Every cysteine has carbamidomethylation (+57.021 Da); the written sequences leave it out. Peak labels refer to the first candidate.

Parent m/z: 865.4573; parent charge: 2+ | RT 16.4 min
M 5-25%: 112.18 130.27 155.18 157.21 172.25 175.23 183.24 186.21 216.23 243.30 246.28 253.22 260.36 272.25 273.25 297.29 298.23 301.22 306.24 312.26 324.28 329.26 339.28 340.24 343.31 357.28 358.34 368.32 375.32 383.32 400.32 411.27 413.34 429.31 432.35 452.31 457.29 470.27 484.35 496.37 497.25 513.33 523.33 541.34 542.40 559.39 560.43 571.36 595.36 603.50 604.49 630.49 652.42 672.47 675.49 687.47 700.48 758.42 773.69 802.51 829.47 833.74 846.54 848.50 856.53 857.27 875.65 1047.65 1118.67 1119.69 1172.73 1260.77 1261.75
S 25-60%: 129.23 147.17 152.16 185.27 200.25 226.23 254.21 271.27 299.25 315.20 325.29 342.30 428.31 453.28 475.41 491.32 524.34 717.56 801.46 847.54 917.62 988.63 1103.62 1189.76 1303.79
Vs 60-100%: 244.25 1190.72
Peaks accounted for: y1-H2O (129.23) | y1 (147.17) | a2 (172.25) | b2-NH3 (183.24) | b2 (200.25) | a3 or y2-NH3 (243.30) | b3-H2O (253.22) | b3-NH3 (254.21) | y2 (260.36) | b3 (271.27) | b4-H2O (324.28) | b4-NH3 (325.29) | b4 (342.30) | y4 (432.35) | b5-H2O (452.31) | b5-NH3 (453.28) | b5 (470.27) | a6 (513.33) | b6-H2O (523.33) | b6-NH3 (524.34) | b6 (541.34) | y5 (560.43) | b7-NH3 (595.36) | y6 (675.49) | precursor-H2O(2+) (856.53) | y8 (875.65) | y10 (1047.65) | y11 (1118.67) | y11+i (1119.69) | y12-NH3 (1172.73) | y12 (1189.76) | y13 (1260.77) | y13+i (1261.75)
Ranking:
- QAAAQAAAGDSLDKATLK - 99%
Precursor mass error: -0.3 ppm
Share of listed intensity explained: 32%
Bonds covered: 13 of 17
Species: Escherichia coli

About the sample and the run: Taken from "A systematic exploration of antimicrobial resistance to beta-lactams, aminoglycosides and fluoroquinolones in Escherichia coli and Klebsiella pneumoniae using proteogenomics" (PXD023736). Source organism: Escherichia coli. Clinical Escherichia coli and Klebsiella pneumoniae isolates were profiled by whole genome sequencing, broth microdilution susceptibility testing and shotgun proteomics to see which antimicrobial resistance proteins can be detected by LC-MS/MS and explain resistance to beta-lactams, aminoglycosides and fluoroquinolones. Protein abundances, including porins, were compared between resistant and susceptible isolates. The sample was digested using trypsin. The fragmentation method was HCD, and the measurements were made on Orbitrap Fusion Lumos. Fragment masses are of low resolution, good to about 0.5 m/z.